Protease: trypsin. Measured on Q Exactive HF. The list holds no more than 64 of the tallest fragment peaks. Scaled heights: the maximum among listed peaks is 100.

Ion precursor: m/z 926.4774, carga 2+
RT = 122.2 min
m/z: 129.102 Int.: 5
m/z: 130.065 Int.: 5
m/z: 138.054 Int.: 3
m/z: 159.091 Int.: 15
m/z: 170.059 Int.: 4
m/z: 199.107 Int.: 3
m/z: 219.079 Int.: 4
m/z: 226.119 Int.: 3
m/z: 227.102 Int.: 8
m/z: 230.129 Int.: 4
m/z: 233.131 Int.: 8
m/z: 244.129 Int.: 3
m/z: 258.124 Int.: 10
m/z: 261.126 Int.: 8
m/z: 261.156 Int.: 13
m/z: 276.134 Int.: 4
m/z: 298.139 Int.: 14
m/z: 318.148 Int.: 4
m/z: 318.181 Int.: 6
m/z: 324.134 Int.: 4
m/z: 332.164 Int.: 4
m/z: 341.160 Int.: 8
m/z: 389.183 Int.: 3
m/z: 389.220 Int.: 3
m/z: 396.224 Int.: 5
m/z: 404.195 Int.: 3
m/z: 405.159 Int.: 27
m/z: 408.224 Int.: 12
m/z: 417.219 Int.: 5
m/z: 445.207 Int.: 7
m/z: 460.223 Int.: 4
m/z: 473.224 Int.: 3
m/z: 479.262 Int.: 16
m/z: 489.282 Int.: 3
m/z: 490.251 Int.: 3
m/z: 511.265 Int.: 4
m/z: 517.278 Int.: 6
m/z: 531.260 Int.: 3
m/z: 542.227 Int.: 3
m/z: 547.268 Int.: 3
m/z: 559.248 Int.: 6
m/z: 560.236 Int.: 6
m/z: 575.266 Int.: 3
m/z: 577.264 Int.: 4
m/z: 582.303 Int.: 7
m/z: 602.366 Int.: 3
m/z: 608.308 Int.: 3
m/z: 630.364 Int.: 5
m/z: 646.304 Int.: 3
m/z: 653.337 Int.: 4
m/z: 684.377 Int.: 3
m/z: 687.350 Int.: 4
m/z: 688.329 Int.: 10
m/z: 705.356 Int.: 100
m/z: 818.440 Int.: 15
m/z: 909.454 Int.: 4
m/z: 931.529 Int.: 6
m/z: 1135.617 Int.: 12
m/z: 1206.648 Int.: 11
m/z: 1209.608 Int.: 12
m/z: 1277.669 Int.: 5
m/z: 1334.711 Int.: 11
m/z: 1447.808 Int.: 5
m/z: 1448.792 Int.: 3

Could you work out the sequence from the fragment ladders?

Converting the precursor at m/z 926.4774 (2+) to neutral mass gives 1850.940 Da.

With water plus a proton (19.018) as the starting point, the y ladder from the C-terminus reads:
y2 261.156: +242.138 = a gap that may be E + L/I, or K + N (this step gives no order)
y3 408.224: +147.068 = F
y4 479.262: +71.038 = A
y5 608.308: +129.046 = E
y6 705.356: +97.048 = P
y7 818.440: +113.084 = L/I
y8 931.529: +113.089 = L/I
y10 1135.617: +204.088 = a gap that may be F + G (this step gives no order)
y11 1206.648: +71.031 = A
y? 1334.711: +128.063 = a gap that may be Q, or A + G (this step gives no order)
y? 1447.808: +113.097 = L/I
Last y -> MH+ (whole peptide): 404.14 = residues left unassigned

b series | from N-terminus | start H+ (1.007):
b2 258.124: +257.117 = a gap that may be A + W, or E + Q (this step gives no order)
b3 405.159: +147.035 = M(+15.99)
b5 575.266: +170.107 = a gap that may be A + V, or G + L/I (this step gives no order)
b6 646.304: +71.038 = A

Given the precursor mass, the b ion at 575.266 and the y ion at 1334.711 break bonds that are 57.02 apart: G

Together the steps give {257.117}M[Oxidation]LGAA{204.088}LLPEAF{242.138}, with each open stretch written as its mass. Mass does not tell L from I, so L stands for either.

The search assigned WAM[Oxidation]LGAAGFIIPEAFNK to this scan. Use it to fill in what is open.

257.117 Da is WA, whose residues add up to 257.116.
204.088 Da is GF, whose residues add up to 204.090.
242.138 Da is NK, whose residues add up to 242.138.
Whole peptide: calculated 1850.939 Da, measured 1850.940.

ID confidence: firm
Explained peaks:
- y2, 261.156
- y3, 408.224
- y4, 479.262
- y5, 608.308
- y6, 705.356
- y7, 818.440
- y8, 931.529
- y10, 1135.617
- y11, 1206.648
- y13, 1334.711
- y14, 1447.808
- b2, 258.124
- b3, 405.159
- b5, 575.266
- b6, 646.304
- y1-H2O, 129.102
- y2-NH3, 244.129
- y6-H2O, 687.350
- y6-NH3, 688.329
- b3-CH4SO, 341.160
- b5-CH4SO, 511.265
- b6-CH4SO, 582.303
- b7-CH4SO, 653.337
- a2, 230.129
- a5, 547.268
- int. PE-CO, 199.107
- int. AM[Oxidation], 219.079
- int. PE, 227.102
- int. M[Oxidation]L-CO, 233.131
- int. M[Oxidation]L, 261.126
- int. AGF, 276.134
- int. PEA, 298.139
- int. M[Oxidation]LG, 318.148
- int. GFI, 318.181
- int. AM[Oxidation]L, 332.164
- int. AM[Oxidation]LG, 389.183
- int. AGFI, 389.220
- int. PEAF, 445.207
- int. PEAFN, 559.248
- Imm-W, 159.091